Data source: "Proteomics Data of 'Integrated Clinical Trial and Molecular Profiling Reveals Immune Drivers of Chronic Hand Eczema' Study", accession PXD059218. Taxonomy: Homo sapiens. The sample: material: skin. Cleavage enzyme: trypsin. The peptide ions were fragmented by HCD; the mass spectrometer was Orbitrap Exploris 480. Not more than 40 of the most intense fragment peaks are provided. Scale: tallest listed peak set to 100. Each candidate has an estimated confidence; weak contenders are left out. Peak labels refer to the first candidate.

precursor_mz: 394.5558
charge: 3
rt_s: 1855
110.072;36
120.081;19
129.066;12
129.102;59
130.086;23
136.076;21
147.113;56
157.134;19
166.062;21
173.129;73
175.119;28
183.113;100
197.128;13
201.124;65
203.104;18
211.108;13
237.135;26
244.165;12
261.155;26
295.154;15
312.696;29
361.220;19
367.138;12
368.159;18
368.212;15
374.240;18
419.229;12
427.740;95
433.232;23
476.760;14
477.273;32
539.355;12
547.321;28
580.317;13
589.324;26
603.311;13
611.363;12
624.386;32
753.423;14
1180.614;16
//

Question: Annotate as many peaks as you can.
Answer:
110.07: Imm-H
129.10: y1-H2O
130.09: y1-NH3
147.11: y1
201.12: a2
211.11: b2-H2O
244.17: y4^2
261.16: y2
312.70: y5^2
368.16: TEH internal
368.21: y6-H2O^2
374.24: y3
419.23: y7-NH3^2
427.74: y7^2
477.27: y8^2
624.39: y5
753.42: y6

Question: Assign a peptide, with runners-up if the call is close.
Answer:
  EVVTEHLINK | 0.99

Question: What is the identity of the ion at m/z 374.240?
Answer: Ion y3 is the peak at m/z 374.240: the last 3 residues (INK), charge 1+.